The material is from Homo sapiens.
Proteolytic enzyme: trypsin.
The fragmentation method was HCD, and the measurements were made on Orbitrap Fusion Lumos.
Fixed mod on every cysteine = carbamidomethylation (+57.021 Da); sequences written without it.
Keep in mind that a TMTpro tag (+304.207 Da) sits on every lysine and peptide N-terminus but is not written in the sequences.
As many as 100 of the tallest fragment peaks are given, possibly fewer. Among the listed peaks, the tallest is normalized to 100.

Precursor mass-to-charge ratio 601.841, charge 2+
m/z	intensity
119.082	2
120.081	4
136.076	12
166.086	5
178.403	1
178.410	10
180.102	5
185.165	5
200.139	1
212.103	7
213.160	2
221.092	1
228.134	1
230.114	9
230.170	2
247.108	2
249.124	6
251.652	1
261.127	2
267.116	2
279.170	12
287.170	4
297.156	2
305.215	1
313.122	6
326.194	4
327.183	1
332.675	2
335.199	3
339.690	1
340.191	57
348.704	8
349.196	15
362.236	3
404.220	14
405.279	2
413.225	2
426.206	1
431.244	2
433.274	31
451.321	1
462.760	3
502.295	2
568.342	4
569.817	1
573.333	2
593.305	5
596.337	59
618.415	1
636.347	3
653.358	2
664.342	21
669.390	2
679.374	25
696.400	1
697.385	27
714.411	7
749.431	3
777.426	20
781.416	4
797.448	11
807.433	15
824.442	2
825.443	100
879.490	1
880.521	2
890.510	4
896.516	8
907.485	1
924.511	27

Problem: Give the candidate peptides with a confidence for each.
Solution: GAYTQVIF [0.99]

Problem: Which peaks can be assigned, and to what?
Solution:
| m/z | ion |
|---|---|
| 166.09 | y1 +F |
| 279.17 | y2 +I |
| 362.24 | b1 +G |
| 433.27 | b2 +A |
| 596.34 | b3 +Y |
| 697.39 | b4 +T |
| 825.44 | b5 +Q |
| 924.51 | b6 +V |
| 679.37 | b4-H2O |
| 807.43 | b5-H2O |
| 907.49 | b6-NH3 |
| 405.28 | a2 |
| 568.34 | a3 |
| 669.39 | a4 |
| 797.45 | a5 |
| 896.52 | a6 |
| 185.17 | VI-CO internal |
| 200.14 | QV-CO internal |
| 212.10 | TQ-H2O internal |
| 213.16 | VI internal |
| 228.13 | QV internal |
| 230.11 | TQ internal |
| 120.08 | immonium F |
| 136.08 | immonium Y |
| 305.22 | tag ion |

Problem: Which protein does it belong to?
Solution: Lysosomal alpha-glucosidase (GAA, P10253), residues 871 to 878.

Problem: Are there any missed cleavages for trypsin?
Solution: No, none.